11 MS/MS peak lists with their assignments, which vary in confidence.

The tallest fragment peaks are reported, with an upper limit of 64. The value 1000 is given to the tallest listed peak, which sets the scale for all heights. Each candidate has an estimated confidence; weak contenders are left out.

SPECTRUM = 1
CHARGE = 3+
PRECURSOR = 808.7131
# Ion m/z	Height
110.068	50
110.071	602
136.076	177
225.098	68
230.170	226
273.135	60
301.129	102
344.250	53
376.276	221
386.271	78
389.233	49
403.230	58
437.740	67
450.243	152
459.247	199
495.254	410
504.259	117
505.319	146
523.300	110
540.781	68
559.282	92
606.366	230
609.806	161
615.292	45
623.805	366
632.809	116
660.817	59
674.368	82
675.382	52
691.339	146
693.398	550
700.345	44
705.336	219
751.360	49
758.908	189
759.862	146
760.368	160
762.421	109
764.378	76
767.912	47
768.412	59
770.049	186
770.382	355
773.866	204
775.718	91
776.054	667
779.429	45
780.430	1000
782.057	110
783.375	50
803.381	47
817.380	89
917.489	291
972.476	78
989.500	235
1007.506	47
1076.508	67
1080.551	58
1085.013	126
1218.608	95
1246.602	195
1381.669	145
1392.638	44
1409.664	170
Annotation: 376.276 y1, 505.319 y2, 606.366 y3, 693.398 y4, 780.430 y5, 917.489 y6, 459.247 y6^2, 1080.551 y7, 540.781 y7^2, 386.271 b1, 403.230 b4^2, 675.382 y4-H2O, 762.421 y5-H2O, 450.243 y6-H2O^2, 660.817 y9-NH3^2, 437.740 b5-H3PO4^2, 989.500 b6-H3PO4, 495.254 b6-H3PO4^2, 559.282 b7-H3PO4^2, 1246.602 b8-H3PO4, 623.805 b8-H3PO4^2, 1409.664 b9-H3PO4, 705.336 b9-H3PO4^2, 773.866 b10-H3PO4^2, 817.380 b11-H3PO4^2, 776.054 prec-H3PO4^3, 225.098 int. HS, 273.135 int. YH-CO, 301.129 int. YH, 110.071 Imm-H, 136.076 Imm-Y, 230.170 whole tag
Sequence: (tmt)-RQQYS(ph)DQEYHSSTEK(tmt) [0.99]

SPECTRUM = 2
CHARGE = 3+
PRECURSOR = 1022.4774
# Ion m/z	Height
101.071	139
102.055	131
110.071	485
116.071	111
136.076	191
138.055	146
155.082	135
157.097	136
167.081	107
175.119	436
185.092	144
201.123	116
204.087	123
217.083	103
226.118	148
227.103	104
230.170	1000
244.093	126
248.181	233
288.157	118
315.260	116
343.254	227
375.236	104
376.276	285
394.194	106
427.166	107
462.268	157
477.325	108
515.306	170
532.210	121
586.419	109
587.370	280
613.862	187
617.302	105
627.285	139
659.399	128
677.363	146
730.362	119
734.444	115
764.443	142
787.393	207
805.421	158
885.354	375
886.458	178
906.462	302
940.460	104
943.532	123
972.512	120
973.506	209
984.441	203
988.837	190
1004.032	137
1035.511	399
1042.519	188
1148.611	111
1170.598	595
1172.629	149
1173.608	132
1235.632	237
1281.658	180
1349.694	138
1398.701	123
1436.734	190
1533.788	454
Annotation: 175.119 y1, 375.236 y3, 462.268 y4, 677.363 y6, 805.421 y7, 906.462 y8, 1035.511 y9, 1148.611 y10, 1235.632 y11, 885.354 b6, 984.441 b7, 730.362 b5-H3PO4, 787.393 b6-H3PO4, 886.458 b7-H3PO4, 1173.608 b10-H3PO4, 288.157 int. SSL, 101.071 Imm-Q, 102.055 Imm-E, 230.170 whole tag
Sequence: (tmt)-SQSS(ph)EGVSSLSSSPSNSLETQSQSLSR [0.35] / (tmt)-S(ph)QSSEGVSSLSSSPSNSLETQSQSLSR [0.35] / (tmt)-SQS(ph)SEGVSSLSSSPSNSLETQSQSLSR [0.30]

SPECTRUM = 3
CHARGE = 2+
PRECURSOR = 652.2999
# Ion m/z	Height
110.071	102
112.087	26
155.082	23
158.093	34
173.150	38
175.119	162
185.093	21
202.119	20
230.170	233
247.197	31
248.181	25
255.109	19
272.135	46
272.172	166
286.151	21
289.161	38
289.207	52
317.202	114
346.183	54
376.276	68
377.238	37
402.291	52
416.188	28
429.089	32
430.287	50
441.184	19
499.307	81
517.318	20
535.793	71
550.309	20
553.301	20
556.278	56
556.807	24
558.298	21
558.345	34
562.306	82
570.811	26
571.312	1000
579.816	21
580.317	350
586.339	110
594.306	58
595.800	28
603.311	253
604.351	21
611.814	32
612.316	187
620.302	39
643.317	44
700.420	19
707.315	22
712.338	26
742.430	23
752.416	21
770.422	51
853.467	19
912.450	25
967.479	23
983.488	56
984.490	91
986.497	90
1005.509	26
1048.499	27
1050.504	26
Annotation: 175.119 y1, 289.161 y2, 317.202 b1, 430.287 b2, 517.318 b3, 604.351 b4, 158.093 y1-NH3, 272.135 y2-NH3, 499.307 b3-H2O, 586.339 b4-H2O, 770.422 b6-H3PO4, 289.207 a1, 402.291 a2, 603.311 prec-H3PO4^2, 620.302 prec-CH4SO^2, 112.087 Imm-R-NH3, 230.170 whole tag
Sequence: (tmt)-SISSPS(ph)M(ox)NR [0.65] / (tmt)-SIS(ph)SPSM(ox)NR [0.20] / (tmt)-SISS(ph)PSM(ox)NR [0.15]

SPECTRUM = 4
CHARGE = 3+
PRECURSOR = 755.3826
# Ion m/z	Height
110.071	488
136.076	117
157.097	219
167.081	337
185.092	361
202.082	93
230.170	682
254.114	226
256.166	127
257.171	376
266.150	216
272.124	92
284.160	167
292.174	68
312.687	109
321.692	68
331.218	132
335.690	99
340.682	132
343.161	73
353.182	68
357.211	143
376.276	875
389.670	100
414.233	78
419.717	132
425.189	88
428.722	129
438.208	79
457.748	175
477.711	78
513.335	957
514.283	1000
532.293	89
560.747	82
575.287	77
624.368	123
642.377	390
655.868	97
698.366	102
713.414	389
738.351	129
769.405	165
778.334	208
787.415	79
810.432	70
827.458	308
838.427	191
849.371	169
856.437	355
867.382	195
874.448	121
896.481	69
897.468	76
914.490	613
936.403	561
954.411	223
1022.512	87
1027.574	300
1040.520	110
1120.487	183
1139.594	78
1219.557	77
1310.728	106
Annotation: 376.276 y1, 513.335 y2, 257.171 y2^2, 642.377 y3, 321.692 y3^2, 713.414 y4, 357.211 y4^2, 827.458 y5, 414.233 y5^2, 914.490 y6, 457.748 y6^2, 1027.574 y7, 1310.728 y10, 655.868 y10^2, 331.218 b1, 867.382 b6, 954.411 b7, 624.368 y3-H2O, 312.687 y3-H2O^2, 810.432 y5-NH3, 896.481 y6-H2O, 897.468 y6-NH3, 698.366 b5-H3PO4, 778.334 b5-H2O, 769.405 b6-H3PO4, 849.371 b6-H2O, 856.437 b7-H3PO4, 936.403 b7-H2O, 1040.520 b9-H3PO4, 1120.487 b9-H2O, 1139.594 b10-H3PO4, 1219.557 b10-H2O, 157.097 int. PS-CO, 167.081 int. PS-H2O, 185.092 int. PS, 202.082 int. SN, 254.114 int. SPS-H2O, 266.150 int. PSV-H2O, 272.124 int. SPS, 284.160 int. PSV, 343.161 int. PSAS, 110.071 Imm-H, 230.170 whole tag
Sequence: (tmt)-TNS(ph)PSASPSVLSNAEHK(tmt) [0.80] / (tmt)-TNSPS(ph)ASPSVLSNAEHK(tmt) [0.15]

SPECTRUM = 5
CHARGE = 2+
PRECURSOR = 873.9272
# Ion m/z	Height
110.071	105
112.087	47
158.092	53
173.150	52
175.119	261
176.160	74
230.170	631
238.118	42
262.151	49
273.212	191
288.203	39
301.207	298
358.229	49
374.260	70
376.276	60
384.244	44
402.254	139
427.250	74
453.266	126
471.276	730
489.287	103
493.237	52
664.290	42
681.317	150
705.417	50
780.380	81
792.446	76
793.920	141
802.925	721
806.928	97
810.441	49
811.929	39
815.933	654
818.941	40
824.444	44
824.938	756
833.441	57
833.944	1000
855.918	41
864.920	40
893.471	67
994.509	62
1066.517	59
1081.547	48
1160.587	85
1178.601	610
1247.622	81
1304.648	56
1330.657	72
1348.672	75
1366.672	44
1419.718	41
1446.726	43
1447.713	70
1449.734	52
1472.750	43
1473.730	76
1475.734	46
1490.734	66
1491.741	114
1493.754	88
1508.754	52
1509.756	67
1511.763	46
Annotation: 175.119 y1, 262.151 y2, 493.237 y5, 681.317 y7, 780.380 y8, 893.471 y9, 994.509 y10, 1081.547 y11, 1178.601 y12, 301.207 b1, 402.254 b2, 158.092 y1-NH3, 664.290 y7-NH3, 1160.587 y12-H2O, 1247.622 y13-H3PO4, 1348.672 y14-H3PO4, 384.244 b2-H2O, 471.276 b3-H3PO4, 273.212 a1, 374.260 a2, 824.938 prec-H3PO4^2, 864.920 prec-H2O^2, 112.087 Imm-R-NH3, 230.170 whole tag
Sequence: (tmt)-ATS(ph)PSTLVSTGSSSR [0.98]

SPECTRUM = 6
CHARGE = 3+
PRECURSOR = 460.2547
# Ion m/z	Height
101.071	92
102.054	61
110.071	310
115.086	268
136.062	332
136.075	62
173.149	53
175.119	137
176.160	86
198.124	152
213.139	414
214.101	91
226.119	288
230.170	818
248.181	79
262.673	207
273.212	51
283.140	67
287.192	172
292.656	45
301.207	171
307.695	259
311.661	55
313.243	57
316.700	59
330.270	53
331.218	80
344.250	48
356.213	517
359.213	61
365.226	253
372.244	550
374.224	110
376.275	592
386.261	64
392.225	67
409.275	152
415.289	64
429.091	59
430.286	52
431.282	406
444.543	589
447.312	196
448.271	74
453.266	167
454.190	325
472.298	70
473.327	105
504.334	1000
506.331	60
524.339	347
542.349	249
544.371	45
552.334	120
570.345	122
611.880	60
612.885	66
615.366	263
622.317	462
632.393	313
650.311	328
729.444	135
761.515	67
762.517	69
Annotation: 376.275 y1, 447.312 y2, 504.334 y3, 632.393 y4, 316.700 y4^2, 729.444 y5, 365.226 y5^2, 287.192 b1, 454.190 b2, 650.311 b4, 430.286 y2-NH3, 615.366 y4-NH3, 356.213 b2-H3PO4, 453.266 b3-H3PO4, 552.334 b4-H3PO4, 622.317 a4, 283.140 int. PQG, 101.071 Imm-Q, 230.170 whole tag
Sequence: (tmt)-GS(ph)PVPQGAK(tmt) [0.99]

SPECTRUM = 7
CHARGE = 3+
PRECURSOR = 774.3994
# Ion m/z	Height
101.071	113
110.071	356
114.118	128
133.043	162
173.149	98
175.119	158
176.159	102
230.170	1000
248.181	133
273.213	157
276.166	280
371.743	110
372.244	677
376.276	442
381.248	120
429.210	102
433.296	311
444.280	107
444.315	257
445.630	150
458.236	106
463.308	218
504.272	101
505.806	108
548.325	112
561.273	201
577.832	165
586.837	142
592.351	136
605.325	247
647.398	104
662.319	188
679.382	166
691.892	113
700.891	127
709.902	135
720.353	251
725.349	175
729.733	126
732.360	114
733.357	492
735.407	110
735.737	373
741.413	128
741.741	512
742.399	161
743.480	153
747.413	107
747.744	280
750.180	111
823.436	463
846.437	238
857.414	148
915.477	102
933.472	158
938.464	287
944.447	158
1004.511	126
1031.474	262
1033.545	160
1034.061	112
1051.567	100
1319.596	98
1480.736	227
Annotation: 376.276 y1, 463.308 y2, 592.351 y3, 679.382 y4, 823.436 y6, 938.464 y7, 1480.736 y13, 1033.545 y8-H2O, 732.360 y13-NH3^2, 743.480 b3-H3PO4, 372.244 b3-H3PO4^2, 504.272 b5-H2O^2, 586.837 b8-H3PO4^2, 700.891 b10-H3PO4^2, 741.741 prec-H3PO4^3, 230.170 whole tag
Sequence: (tmt)-K(tmt)SS(ph)PSTGSLDSGSESK(tmt) [0.85] / (tmt)-K(tmt)S(ph)SPSTGSLDSGSESK(tmt) [0.05]

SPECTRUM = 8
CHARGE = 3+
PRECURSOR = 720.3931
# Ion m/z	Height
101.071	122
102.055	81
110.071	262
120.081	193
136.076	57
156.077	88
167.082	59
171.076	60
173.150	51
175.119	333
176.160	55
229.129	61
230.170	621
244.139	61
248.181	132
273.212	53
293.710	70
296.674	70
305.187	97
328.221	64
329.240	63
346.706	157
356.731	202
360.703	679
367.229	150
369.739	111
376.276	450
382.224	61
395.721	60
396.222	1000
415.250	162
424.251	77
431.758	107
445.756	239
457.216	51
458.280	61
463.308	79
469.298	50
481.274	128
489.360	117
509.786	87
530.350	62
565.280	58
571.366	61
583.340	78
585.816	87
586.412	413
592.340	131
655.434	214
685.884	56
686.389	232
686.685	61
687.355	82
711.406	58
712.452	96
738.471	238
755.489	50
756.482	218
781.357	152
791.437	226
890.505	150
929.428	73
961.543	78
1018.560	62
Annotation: 376.276 y1, 489.360 y2, 586.412 y3, 293.710 y3^2, 367.229 b1, 424.251 b2, 592.340 b4, 296.674 b4^2, 360.703 b5^2, 791.437 b6, 396.222 b6^2, 890.505 b7, 445.756 b7^2, 961.543 b8, 481.274 b8^2, 1018.560 b9, 509.786 b9^2, 655.434 y4-H3PO4, 328.221 y4-H3PO4^2, 756.482 y5-H3PO4, 101.071 Imm-Q, 110.071 Imm-H, 230.170 whole tag
Sequence: (tmt)-HGPAQAVAGTSVTS(ph)PIK(tmt) [0.98]

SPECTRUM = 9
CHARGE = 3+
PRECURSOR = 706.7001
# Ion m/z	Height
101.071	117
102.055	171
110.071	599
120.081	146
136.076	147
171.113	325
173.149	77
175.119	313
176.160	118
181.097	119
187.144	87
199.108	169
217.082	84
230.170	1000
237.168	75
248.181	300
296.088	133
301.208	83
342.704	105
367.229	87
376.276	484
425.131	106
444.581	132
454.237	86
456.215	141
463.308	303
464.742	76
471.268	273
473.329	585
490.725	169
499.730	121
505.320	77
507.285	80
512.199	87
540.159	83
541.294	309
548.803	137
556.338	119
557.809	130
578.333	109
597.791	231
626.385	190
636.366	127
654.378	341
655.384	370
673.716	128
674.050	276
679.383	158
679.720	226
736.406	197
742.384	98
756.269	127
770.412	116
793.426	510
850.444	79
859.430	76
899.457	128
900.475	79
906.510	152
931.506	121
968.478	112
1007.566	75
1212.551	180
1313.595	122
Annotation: 376.276 y1, 463.308 y2, 578.333 y3, 679.383 y4, 736.406 y5, 793.426 y6, 906.510 y7, 1007.566 y8, 456.215 b5^2, 499.730 b6^2, 556.338 b3-H3PO4, 342.704 b4-H3PO4^2, 900.475 b6-H3PO4, 490.725 b6-H2O^2, 507.285 b7-H3PO4^2, 557.809 b8-H3PO4^2, 597.791 b8-H2O^2, 101.071 Imm-Q, 102.055 Imm-E, 230.170 whole tag
Sequence: (tmt)-RS(ph)TQESLTIGGTDSK(tmt) [0.55] / (tmt)-RST(ph)QESLTIGGTDSK(tmt) [0.40]

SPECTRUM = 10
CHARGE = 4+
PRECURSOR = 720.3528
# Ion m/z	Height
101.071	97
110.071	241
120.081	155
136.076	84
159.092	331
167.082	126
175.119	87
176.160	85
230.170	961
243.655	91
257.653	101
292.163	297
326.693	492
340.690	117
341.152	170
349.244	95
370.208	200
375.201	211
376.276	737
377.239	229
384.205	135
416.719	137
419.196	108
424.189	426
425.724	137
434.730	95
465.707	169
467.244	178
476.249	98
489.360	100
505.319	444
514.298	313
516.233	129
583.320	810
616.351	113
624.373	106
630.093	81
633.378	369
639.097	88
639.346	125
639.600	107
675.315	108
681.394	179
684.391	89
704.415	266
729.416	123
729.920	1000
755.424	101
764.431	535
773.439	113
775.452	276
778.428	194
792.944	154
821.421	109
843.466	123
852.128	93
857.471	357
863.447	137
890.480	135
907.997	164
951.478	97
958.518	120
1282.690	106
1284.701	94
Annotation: 376.276 y1, 505.319 y2, 633.378 y3, 704.415 y4, 775.452 y5, 890.480 y6, 624.373 y7^2, 681.394 y8^2, 729.920 y9^2, 377.239 b1, 514.298 b2, 257.653 b2^2, 341.152 b3^2, 616.351 y3-NH3, 764.431 y10-H3PO4^2, 857.471 y11-H3PO4^2, 907.997 y12-H3PO4^2, 958.518 y13-H3PO4^2, 583.320 b3-H3PO4, 292.163 b3-H3PO4^2, 340.690 b4-H3PO4^2, 384.205 b5-H3PO4^2, 424.189 b5-H2O^2, 434.730 b6-H3PO4^2, 349.244 a1, 684.391 int. PNK(tmt)D, 755.424 int. PNK(tmt)DA, 101.071 Imm-Q, 110.071 Imm-H, 120.081 Imm-F, 159.092 Imm-W, 230.170 whole tag
Sequence: (tmt)-FHS(ph)PSTTWS(ph)PNK(tmt)DAAQEK(tmt) [0.95]

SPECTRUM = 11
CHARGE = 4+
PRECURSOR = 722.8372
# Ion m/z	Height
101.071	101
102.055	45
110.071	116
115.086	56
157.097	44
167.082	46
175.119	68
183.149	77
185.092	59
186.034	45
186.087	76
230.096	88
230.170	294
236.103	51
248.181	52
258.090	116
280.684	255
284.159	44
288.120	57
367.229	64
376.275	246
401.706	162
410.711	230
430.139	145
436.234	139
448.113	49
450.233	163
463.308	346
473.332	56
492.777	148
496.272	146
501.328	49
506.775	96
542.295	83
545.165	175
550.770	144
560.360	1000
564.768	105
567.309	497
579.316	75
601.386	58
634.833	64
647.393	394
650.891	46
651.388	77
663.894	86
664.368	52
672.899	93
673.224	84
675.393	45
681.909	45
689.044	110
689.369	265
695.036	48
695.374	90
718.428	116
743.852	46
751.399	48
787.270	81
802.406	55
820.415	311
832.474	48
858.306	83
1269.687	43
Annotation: 376.275 y1, 463.308 y2, 560.360 y3, 280.684 y3^2, 647.393 y4, 718.428 y5, 832.474 y6, 367.229 b1, 496.272 b2, 567.309 b3, 284.159 b3^2, 664.368 b4, 751.399 b5, 564.768 b8^2, 820.415 b6-H3PO4, 410.711 b6-H3PO4^2, 157.097 int. PS-CO, 167.082 int. PS-H2O, 185.092 int. PS, 186.087 int. GQ, 230.096 int. PC(cam)-CO, 258.090 int. PC(cam), 430.139 int. PC(cam)GD, 448.113 int. C(cam)GDD, 545.165 int. PC(cam)GDD, 673.224 int. PC(cam)GDDQ, 101.071 Imm-Q, 102.055 Imm-E, 110.071 Imm-H, 230.170 whole tag
Sequence: (tmt)-HEAPSS(ph)PLAGQPC(cam)GDDQNASPSK(tmt) [0.95]

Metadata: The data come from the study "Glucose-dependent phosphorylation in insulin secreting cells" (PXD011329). Derived from Rattus norvegicus. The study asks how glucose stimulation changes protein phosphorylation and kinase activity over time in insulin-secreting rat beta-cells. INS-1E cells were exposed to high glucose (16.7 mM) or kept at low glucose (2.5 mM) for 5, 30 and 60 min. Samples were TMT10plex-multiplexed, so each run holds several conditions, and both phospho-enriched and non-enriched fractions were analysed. The peptides result from digestion with trypsin. Mass spectrometer used: LTQ Orbitrap Elite.